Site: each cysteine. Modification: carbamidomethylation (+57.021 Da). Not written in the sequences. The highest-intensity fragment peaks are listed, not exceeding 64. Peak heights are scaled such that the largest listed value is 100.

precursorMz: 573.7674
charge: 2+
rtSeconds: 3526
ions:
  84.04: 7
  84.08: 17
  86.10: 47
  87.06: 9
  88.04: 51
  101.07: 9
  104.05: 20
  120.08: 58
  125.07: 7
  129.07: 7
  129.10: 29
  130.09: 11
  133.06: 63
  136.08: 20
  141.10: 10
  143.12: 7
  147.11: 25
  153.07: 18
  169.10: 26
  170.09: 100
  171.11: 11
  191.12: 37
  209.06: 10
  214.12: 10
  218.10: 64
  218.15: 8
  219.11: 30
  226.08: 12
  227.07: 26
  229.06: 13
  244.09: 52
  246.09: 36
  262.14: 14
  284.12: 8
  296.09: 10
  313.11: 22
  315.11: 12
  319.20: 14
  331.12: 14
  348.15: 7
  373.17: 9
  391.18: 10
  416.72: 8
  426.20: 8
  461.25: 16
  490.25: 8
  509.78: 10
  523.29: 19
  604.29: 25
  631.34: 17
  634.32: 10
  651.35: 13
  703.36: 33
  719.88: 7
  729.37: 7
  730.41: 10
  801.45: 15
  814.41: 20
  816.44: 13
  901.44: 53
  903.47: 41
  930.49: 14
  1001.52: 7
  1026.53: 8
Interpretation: NMSYQGFTAK (prob. 0.99)
Modifications: none | Molecular formula: C50H75N13O16S | Theoretical neutral mass: 1145.5175 Da | Intensity explained: 35% | Cleavages seen: 7 of 9 | From protein: leucine--tRNA ligase (NEMVEDRAFT_v1g107058, A7S766) | Location: 206-215 | Species: Nematostella vectensis | Measured neutral mass: 1145.520 Da | Residues whose order the peaks leave open: N1-M2, G6-F7
Peak assignments:
84.04: imm Q-NH3
84.08: imm K-NH3
87.06: a1
101.07: imm Q
104.05: imm M
120.08: imm F
129.10: y1-H2O
130.09: y1-NH3
136.08: imm Y
147.11: y1
218.10: a2
218.15: y2
229.06: b2-NH3
246.09: b2
315.11: b3-H2O
319.20: y3
523.29: y5
634.32: y6-NH3
651.35: y6
814.41: y7
901.44: y8
Looks chimeric with: DQSLVNVEDK/2 at m/z 573.79, with b2 244.09, y2 262.14, b3 331.12, y3 391.18, y4 490.25, y5 604.29, y6 703.36, y8 903.47

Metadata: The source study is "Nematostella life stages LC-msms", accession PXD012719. Species of origin: Nematostella vectensis. Protease: trypsin. Acquisition details: instrument Q Exactive, fragmentation HCD.